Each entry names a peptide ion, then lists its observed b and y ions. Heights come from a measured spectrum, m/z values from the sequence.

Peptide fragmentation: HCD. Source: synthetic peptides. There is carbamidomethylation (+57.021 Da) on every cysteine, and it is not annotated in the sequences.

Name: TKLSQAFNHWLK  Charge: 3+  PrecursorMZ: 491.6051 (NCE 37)
147.113 999 y1+
230.150 707 b2+
260.197 486 y2+
279.666 16 b5++
292.171 111 y4++
343.234 364 b3+
349.193 81 y5++
422.727 111 y6++
430.266 74 b4+
446.276 714 y3+
458.245 143 y7++
514.270 340 b9++
522.275 23 y8++
558.325 59 b5+
565.791 325 y9++
583.335 451 y4+
622.333 150 y10++
697.378 500 y5+
844.446 501 y6+
890.473 89 b8+
915.484 692 y7+
1027.532 167 b9+
1043.542 91 y8+
1130.574 184 y9+

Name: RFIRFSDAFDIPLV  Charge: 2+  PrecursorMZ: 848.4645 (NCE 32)
231.170 26 y2+
328.223 141 y3+
441.307 29 y4+
461.748 127 b7++
570.801 16 b9++
628.315 999 b10++
684.857 108 b11++
733.383 75 b12++
789.925 50 b13++
922.489 25 b7+
976.499 13 y9+
1255.622 46 b10+

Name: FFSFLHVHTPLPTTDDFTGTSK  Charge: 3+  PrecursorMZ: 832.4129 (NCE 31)
147.113 122 y1+
234.145 85 y2+
295.144 234 b2+
382.176 125 b3+
392.214 89 y4+
493.262 111 y5+
508.261 81 b8++
529.245 28 b4+
558.785 249 b9++
585.270 874 y11++
607.311 117 b10++
640.330 167 y6+
642.329 46 b5+
663.853 278 b11++
690.338 81 y13++
740.862 31 y14++
755.357 142 y7+
779.388 138 b6+
870.384 118 y8+
878.456 180 b7+
927.455 107 y17++
971.432 226 y9+
983.997 59 y18++
1015.515 128 b8+
1057.531 66 y19++
1072.479 244 y10+
1101.047 301 y20++
1116.562 200 b9+
1169.532 999 y11+
1174.582 62 y21++
1175.063 59 b21++
1326.699 188 b11+
1379.669 201 y13+
1617.776 56 y15+

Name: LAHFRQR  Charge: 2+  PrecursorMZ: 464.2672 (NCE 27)
175.119 767 y1+
185.128 139 b2+
303.178 182 y2+
322.187 440 b3+
372.207 999 y5++
407.725 496 y6++
459.279 57 y3+
606.347 154 y4+
625.357 229 b5+
743.406 62 y5+
753.415 307 b6+

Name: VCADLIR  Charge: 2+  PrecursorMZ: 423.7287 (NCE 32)
175.119 211 y1+
260.106 148 b2+
288.203 50 y2+
331.143 7 b3+
374.195 86 y6++
401.287 356 y3+
516.314 289 y4+
587.351 999 y5+
747.382 837 y6+

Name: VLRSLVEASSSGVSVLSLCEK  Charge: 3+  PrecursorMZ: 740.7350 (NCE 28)
147.113 166 y1+
213.160 38 b2+
276.155 35 y2+
399.248 50 b7++
434.766 95 b8++
436.186 244 y3+
478.282 40 b9++
549.270 204 y4+
569.377 30 b5+
593.825 93 b12++
636.302 679 y5+
643.359 30 b13++
668.445 145 b6+
686.875 149 b14++
749.386 733 y6+
797.488 150 b7+
848.455 294 y7+
868.525 243 b8+
935.487 999 y8+
955.557 144 b9+
1004.523 102 y19++
1034.555 155 y9+
1042.589 120 b10+
1091.577 251 y10+
1129.621 86 b11+
1178.609 117 y11+
1186.643 292 b12+

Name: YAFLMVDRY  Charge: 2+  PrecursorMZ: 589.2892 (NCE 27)
182.081 14 y1+
235.108 489 b2+
338.182 58 y2+
342.163 12 y5++
382.176 357 b3+
398.705 12 y6++
453.209 114 y3+
472.239 57 y7++
495.260 66 b4+
498.752 7 b8++
507.758 4 y8++
552.278 349 y4+
626.301 21 b5+
683.318 999 y5+
725.369 4 b6+
796.402 549 y6+
943.471 641 y7+
996.497 13 b8+
1014.508 167 y8+

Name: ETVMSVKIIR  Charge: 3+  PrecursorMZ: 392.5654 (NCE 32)
175.119 369 y1+
265.195 168 y4++
288.203 192 y2+
314.729 82 y5++
358.245 381 y6++
401.287 554 y3+
423.765 575 y7++
473.299 126 y8++
523.823 19 y9++
529.382 999 y4+
628.450 263 y5+
715.482 677 y6+
846.523 200 y7+

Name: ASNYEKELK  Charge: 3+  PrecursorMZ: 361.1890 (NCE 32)
147.113 999 y1+
159.076 220 b2+
260.197 887 y2+
273.119 24 b3+
389.239 370 y3+
405.224 309 y6++
462.245 133 y7++
468.227 22 b8++
505.761 157 y8++
517.334 599 y4+
646.377 681 y5+
809.440 762 y6+
923.483 23 y7+
935.447 37 b8+

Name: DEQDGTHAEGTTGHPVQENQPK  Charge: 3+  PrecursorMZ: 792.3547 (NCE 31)
147.113 80 y1+
244.166 537 y2+
245.077 165 b2+
470.248 391 y8++
486.267 95 y4+
668.336 103 y12++
696.847 104 y13++
718.787 466 b14++
743.368 229 y6+
796.887 229 y15++
865.416 227 y16++
915.940 154 y17++
939.489 999 y8+
944.451 281 y18++
1001.964 159 y19++
1066.449 306 b20++
1299.508 193 b13+
1436.567 155 b14+

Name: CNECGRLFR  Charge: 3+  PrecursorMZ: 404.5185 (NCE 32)
175.119 625 y1+
275.081 95 b2+
296.190 55 y4++
322.187 266 y2+
324.701 814 y5++
404.123 19 b3+
404.716 680 y6++
435.271 257 y3+
469.237 801 y7++
526.259 999 y8++
648.394 20 y5+

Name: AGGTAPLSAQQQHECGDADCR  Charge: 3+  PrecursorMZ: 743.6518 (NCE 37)
129.066 90 b2+
175.119 104 y1+
186.087 92 b3+
287.135 192 b4+
335.150 999 y2+
358.172 60 b5+
450.177 37 y3+
455.225 8 b6+
521.214 254 y4+
560.201 53 y9++
568.309 9 b7+
636.241 21 y5+
688.259 18 y11++
693.262 95 y6+
752.289 27 y12++
787.807 69 y13++
831.323 207 y14++
853.293 195 y7+
887.865 72 y15++
936.392 144 y16++
971.910 26 y17++
982.335 174 y8+
1119.394 225 y9+
1247.453 71 y10+
1375.511 54 y11+
1503.570 18 y12+
1574.607 14 y13+
1661.639 15 y14+

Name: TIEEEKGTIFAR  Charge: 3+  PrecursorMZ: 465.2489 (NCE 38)
175.119 218 y1+
215.139 222 b2+
246.156 87 y2+
393.224 267 y3+
396.740 69 y7++
506.309 147 y4+
590.304 38 y10++
607.356 160 y5+
664.378 999 y6+
792.473 269 y7+
921.515 157 y8+
1050.558 41 y9+

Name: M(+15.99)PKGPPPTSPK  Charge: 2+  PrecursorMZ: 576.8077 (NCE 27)
244.166 360 y2+
245.095 116 b2+
264.136 90 b5++
331.198 83 y3+
362.205 42 y7++
373.190 143 b3+
390.716 34 y8++
430.212 137 b4+
454.764 999 y9++
503.290 120 y10++
626.351 59 y6+
723.404 289 y7+
780.425 637 y8+
822.418 43 b8+
908.520 155 y9+
909.450 156 b9+
1005.573 33 y10+